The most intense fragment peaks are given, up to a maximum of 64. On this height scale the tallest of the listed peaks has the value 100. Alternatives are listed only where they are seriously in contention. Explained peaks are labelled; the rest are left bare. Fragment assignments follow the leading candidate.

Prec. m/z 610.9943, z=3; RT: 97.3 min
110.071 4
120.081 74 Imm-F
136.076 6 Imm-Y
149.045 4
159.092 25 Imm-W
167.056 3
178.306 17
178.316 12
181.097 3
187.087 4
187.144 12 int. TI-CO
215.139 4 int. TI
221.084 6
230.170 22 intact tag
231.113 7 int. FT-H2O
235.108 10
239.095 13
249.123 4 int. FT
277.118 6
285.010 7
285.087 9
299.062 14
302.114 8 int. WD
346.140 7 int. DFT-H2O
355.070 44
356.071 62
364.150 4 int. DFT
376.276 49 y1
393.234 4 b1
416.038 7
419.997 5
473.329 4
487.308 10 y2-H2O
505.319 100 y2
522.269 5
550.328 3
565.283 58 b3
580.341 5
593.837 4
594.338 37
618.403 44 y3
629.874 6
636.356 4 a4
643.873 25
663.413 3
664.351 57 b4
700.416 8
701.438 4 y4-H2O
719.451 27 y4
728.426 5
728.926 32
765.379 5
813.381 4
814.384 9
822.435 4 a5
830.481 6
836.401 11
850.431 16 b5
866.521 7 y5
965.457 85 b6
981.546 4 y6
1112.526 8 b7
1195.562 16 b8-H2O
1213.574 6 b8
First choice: (+229.16)-YGDVWDFTIEK(+229.16) (99%)
Modified residues: a TMT 6/10/11-plex tag on the N-terminus and a TMT 6/10/11-plex tag on K11
Monoisotopic mass: 1829.9605 Da
Precursor mass error: +0.3 ppm
Share of listed intensity explained: 63%
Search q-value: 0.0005
Observed mass: 1829.961 Da

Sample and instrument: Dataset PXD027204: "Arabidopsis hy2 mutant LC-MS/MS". Sampled organism(s): Arabidopsis thaliana. The protease used was trypsin. Note that the data were acquired on Orbitrap Fusion Lumos with HCD fragmentation.